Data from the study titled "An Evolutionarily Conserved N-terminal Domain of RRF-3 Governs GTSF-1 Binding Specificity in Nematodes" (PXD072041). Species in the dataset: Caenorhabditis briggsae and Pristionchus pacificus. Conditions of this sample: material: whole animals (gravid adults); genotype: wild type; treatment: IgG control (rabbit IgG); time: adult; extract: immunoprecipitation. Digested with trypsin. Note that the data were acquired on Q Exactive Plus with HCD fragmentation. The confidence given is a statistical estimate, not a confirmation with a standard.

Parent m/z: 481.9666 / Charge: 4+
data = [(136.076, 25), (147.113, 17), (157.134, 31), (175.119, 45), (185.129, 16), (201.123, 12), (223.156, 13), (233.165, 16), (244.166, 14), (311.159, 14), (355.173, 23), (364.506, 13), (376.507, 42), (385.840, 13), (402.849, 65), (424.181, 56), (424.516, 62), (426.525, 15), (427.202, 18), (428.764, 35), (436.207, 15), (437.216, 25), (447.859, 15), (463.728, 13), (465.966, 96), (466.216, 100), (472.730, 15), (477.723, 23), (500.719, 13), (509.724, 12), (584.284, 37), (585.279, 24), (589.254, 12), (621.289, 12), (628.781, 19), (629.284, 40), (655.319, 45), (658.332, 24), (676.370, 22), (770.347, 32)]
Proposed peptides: {"HRPTEYSM[+15.9949]HDAFFDR": "almost certain"}
Theoretical neutral mass: 1923.8322 Da | Precursor mass error: +2.6 ppm | Intensity explained: 55% | Cleavages seen: 8 of 14 | Protein: non-specific serine/threonine protein kinase (WBGene00101247, A0A2A6BY02) | Organism: Pristionchus pacificus | Observed mass: 1923.837 Da | Residues the ladder does not order: H1-E5, Y6-S7, F13-D14
Peaks accounted for: y(1) (175.119); y(3) (437.216); y(4) (584.284); y(5) (655.319); y(6) (770.347); b(5)++ (311.159); b(7)++ (436.207); b(8)++ (509.724); b(9)+++ (385.840); b(10)+++ (424.181); b(11)+++ (447.859); b(7)-H2O++ (427.202); b(8)-H2O++ (500.719); precursor-CH4SO++++ (465.966); immonium Y (136.076); b(10)+++ M+1 (424.516); precursor-CH4SO++++ M+1 (466.216)